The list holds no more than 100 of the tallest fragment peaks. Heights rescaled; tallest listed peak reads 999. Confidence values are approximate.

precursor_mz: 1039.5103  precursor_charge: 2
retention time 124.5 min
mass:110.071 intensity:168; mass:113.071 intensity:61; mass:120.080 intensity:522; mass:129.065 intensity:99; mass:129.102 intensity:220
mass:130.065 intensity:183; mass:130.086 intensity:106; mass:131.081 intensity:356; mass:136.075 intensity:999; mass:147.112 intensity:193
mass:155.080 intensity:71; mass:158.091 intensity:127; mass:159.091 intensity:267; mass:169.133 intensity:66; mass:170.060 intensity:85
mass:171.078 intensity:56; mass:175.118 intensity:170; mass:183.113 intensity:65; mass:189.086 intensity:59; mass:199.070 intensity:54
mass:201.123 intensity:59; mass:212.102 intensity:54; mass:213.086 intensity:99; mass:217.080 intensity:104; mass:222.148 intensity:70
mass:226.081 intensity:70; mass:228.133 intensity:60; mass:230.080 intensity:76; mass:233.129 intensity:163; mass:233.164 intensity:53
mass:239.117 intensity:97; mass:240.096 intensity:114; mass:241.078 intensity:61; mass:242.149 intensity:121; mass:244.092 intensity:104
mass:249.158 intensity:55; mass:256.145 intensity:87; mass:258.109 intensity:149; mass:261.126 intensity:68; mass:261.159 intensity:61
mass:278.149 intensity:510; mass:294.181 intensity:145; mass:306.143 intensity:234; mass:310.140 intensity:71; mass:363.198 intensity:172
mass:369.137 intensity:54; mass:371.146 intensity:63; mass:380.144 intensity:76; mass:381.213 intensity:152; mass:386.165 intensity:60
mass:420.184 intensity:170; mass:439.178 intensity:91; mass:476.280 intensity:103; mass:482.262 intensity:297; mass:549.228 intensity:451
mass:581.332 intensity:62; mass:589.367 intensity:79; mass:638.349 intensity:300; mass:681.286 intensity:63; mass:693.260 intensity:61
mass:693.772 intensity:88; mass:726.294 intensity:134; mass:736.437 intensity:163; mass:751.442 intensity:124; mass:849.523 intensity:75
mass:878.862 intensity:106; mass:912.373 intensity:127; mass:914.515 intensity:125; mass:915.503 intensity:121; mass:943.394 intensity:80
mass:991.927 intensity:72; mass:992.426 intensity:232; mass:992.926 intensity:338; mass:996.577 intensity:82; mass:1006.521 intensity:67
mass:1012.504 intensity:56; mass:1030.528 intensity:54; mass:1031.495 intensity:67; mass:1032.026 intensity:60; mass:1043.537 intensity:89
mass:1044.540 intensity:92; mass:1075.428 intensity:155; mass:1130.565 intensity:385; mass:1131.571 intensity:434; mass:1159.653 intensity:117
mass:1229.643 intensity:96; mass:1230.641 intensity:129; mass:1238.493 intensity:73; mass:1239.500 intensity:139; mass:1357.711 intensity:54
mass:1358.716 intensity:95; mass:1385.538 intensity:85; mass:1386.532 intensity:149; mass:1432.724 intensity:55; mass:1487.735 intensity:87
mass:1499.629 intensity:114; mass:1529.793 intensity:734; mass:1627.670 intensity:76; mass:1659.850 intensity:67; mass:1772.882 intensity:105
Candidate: (+57.02)-TFNEPGSEYFIFLLSTR, 75%
Fragment ions:
* 175.118 = y1
* 363.198 = y3
* 476.280 = y4
* 589.367 = y5
* 736.437 = y6
* 849.523 = y7
* 996.577 = y8
* 1159.653 = y9
* 1432.724 = y12
* 1529.793 = y13
* 1772.882 = y15
* 306.143 = b2
* 420.184 = b3
* 549.228 = b4
* 158.091 = y1-17
* 1357.711 = y11-18
* 1358.716 = y11-17
* 131.081 = a1
* 278.149 = a2
* 380.144 = SEY internal
* 681.286 = PGSEYF internal
* 120.080 = immonium F
* 136.075 = immonium Y

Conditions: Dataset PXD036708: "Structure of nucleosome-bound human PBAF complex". The sample material stems from Homo sapiens. Proteins were digested with trypsin. Acquisition details: instrument Q Exactive, fragmentation HCD.